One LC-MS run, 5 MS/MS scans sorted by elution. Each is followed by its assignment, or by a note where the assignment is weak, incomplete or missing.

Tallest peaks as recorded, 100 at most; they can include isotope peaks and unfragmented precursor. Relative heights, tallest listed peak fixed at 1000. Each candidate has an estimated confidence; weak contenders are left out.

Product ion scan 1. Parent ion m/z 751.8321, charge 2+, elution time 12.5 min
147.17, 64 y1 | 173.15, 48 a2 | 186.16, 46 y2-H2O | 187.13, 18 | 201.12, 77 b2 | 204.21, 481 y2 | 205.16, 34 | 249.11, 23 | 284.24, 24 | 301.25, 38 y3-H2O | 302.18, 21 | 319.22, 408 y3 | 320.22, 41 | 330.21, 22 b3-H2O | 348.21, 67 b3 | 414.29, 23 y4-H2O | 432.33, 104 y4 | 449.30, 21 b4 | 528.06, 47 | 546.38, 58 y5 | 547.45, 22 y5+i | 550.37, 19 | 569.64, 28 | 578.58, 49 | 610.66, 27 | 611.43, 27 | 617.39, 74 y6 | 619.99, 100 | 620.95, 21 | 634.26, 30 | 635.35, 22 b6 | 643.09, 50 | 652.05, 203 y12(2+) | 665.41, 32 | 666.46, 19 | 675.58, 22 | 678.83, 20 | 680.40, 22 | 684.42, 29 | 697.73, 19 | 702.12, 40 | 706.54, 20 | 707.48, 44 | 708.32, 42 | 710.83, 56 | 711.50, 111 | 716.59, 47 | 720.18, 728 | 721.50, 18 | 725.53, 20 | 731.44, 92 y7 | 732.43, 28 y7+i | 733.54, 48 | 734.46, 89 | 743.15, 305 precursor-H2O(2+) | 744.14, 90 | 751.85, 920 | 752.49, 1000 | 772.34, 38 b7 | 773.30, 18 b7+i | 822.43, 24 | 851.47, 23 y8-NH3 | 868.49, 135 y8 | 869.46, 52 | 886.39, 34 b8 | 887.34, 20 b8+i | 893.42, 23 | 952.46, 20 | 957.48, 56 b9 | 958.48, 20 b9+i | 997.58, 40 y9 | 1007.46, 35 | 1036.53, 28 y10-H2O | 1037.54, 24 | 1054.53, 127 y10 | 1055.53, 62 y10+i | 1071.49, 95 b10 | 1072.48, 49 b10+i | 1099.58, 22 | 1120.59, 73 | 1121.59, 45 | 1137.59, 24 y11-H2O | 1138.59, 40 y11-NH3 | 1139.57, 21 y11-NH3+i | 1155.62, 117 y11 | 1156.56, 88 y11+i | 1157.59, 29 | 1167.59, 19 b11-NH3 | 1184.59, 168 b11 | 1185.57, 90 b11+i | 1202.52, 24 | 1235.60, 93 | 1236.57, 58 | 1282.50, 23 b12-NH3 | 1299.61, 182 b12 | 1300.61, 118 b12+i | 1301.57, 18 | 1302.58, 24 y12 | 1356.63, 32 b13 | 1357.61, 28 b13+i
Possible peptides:
1. AEM(ox)TGEHNANLN(deam)GK [0.99]

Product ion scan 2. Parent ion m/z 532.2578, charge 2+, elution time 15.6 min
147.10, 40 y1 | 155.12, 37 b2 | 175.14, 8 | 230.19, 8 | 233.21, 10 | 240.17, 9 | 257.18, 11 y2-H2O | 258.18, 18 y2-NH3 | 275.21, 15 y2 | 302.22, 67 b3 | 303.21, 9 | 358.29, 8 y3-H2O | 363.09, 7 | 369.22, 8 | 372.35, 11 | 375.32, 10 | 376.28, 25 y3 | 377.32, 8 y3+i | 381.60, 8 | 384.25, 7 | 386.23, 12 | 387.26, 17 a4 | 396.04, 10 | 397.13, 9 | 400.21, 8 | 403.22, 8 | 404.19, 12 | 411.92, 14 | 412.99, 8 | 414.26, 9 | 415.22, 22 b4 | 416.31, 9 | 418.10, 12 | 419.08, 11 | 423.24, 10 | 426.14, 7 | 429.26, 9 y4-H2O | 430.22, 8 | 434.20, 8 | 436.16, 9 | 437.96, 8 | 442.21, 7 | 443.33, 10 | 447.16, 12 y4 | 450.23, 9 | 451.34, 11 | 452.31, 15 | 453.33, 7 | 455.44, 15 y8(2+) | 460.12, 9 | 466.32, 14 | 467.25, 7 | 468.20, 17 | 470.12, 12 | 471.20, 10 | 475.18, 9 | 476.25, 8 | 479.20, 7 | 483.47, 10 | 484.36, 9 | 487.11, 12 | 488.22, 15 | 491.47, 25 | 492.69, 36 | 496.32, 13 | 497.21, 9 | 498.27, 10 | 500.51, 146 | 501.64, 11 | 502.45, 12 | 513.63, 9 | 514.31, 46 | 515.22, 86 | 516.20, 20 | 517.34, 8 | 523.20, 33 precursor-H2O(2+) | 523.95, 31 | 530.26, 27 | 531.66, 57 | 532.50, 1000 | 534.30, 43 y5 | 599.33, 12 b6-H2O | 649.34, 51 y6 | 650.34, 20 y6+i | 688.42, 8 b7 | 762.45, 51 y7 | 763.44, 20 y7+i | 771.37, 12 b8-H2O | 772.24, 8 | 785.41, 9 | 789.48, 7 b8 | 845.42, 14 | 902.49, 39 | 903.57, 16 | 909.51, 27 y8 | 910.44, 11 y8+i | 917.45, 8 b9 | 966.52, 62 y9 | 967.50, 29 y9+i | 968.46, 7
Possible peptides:
1. PGM(ox)IDSATQK [0.99]

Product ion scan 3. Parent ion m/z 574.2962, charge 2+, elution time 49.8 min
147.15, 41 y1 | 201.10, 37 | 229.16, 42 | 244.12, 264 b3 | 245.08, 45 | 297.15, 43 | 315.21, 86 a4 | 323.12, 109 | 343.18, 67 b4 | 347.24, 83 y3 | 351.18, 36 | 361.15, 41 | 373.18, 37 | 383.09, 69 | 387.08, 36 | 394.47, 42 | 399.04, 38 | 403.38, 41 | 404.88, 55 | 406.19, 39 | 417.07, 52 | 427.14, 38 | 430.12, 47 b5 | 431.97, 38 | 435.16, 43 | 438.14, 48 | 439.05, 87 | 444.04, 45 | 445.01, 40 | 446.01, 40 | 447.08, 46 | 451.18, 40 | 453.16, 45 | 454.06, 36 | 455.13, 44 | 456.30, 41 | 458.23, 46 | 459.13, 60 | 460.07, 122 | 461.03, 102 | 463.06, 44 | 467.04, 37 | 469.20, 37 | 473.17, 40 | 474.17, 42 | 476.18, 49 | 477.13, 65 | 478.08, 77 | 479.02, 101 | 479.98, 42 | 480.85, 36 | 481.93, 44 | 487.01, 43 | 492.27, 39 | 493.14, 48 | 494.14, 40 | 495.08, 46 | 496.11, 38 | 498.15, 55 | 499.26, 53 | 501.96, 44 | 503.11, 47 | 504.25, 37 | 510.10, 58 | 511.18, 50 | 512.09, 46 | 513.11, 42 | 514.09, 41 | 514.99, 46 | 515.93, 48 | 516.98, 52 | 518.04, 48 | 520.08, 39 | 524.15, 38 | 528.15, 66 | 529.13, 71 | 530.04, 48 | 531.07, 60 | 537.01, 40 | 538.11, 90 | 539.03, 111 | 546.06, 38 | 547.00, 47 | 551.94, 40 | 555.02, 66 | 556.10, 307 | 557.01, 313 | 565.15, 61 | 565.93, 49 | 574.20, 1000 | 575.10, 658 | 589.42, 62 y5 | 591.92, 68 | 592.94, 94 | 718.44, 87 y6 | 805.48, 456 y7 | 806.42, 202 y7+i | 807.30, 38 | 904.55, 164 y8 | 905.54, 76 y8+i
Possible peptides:
1. GGEVSEELSLK [0.99]

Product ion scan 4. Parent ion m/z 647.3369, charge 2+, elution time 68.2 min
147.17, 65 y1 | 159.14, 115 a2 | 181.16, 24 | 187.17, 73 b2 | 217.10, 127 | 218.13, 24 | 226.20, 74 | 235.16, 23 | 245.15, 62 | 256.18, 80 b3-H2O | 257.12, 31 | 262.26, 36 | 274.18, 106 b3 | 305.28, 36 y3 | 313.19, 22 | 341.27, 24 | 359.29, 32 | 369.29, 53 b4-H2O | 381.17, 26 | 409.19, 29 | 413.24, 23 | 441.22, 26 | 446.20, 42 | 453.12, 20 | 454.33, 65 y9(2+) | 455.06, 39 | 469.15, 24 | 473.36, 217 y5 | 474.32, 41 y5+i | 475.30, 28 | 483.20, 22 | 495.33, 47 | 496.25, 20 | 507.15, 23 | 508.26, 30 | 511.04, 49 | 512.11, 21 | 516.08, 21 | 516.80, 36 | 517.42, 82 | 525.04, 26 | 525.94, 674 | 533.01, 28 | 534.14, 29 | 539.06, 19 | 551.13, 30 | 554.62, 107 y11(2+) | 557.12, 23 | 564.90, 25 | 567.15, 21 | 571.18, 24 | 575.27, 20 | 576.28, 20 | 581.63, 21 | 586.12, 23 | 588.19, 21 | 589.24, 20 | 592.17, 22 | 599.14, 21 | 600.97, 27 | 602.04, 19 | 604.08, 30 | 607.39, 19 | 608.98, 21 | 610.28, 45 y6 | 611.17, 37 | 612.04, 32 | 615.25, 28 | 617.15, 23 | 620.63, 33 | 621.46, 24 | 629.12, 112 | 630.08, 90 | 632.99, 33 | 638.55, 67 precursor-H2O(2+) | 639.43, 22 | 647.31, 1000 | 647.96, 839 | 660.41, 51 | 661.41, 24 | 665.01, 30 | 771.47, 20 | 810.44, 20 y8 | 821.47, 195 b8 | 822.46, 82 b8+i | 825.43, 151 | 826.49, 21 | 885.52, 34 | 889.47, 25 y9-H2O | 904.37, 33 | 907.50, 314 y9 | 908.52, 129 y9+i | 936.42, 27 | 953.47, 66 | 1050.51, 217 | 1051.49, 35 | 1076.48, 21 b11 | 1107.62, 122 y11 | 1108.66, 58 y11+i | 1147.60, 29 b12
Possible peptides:
1. SVSLPSLDPASAK, carrying a sodium ion in place of a proton (+21.982 Da) at an undetermined site [0.90]

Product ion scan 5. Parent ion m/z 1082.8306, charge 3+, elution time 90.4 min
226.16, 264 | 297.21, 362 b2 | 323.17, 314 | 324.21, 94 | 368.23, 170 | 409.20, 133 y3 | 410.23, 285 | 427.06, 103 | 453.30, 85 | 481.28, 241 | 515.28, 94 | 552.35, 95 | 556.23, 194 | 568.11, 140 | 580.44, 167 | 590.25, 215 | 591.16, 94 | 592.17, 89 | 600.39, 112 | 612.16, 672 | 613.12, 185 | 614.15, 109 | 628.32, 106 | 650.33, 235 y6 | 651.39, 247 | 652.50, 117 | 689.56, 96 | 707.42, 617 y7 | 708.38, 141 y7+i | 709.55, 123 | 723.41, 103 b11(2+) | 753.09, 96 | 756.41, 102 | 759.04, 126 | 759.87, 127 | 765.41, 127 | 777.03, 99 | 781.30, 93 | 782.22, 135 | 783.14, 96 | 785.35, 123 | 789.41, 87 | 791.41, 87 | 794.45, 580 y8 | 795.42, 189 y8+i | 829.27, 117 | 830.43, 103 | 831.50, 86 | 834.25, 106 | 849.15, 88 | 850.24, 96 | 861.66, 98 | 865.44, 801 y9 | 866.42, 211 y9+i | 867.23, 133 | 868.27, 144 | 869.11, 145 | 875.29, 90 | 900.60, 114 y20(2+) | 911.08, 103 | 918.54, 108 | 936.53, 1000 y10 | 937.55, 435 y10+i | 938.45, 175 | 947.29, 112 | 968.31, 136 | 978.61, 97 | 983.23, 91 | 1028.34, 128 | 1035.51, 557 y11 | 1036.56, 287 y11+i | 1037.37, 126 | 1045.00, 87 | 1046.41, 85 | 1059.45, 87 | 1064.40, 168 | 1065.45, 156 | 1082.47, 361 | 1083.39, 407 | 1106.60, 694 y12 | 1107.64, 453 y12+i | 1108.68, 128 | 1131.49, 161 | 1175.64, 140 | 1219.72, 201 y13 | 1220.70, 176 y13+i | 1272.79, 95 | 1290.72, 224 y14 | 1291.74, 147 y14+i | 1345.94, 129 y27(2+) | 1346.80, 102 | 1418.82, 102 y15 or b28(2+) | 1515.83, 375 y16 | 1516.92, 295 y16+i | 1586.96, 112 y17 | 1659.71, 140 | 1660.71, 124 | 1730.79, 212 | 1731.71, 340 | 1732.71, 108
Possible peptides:
1. FC[+45.9877]Q[+0.9840]EFQHYPAM[+15.9949]GGVAPQALAVAASGPGSSFR with an M+2 precursor [0.40]
2. FC[+45.9877]QEFQ[+0.9840]HYPAM[+15.9949]GGVAPQALAVAASGPGSSFR with an M+2 precursor [0.40]
3. FC[+45.9877]QEFQHYPAM[+15.9949]GGVAPQALAVAASGPGSSFR with an M+3 precursor [0.10]
Deamidation and a 13C precursor both add about 1 Da.

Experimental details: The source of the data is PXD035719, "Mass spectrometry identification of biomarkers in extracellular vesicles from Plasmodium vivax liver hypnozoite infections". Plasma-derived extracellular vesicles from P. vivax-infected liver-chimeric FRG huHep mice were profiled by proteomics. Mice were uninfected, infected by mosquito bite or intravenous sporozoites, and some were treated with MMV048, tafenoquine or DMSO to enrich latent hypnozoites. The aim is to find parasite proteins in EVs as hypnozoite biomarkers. Sample details: material: plasma extracellular vesicles. The protease used was trypsin. These are HCD spectra acquired on Orbitrap Fusion Lumos. Fragment m/z values are accurate only to about 0.5.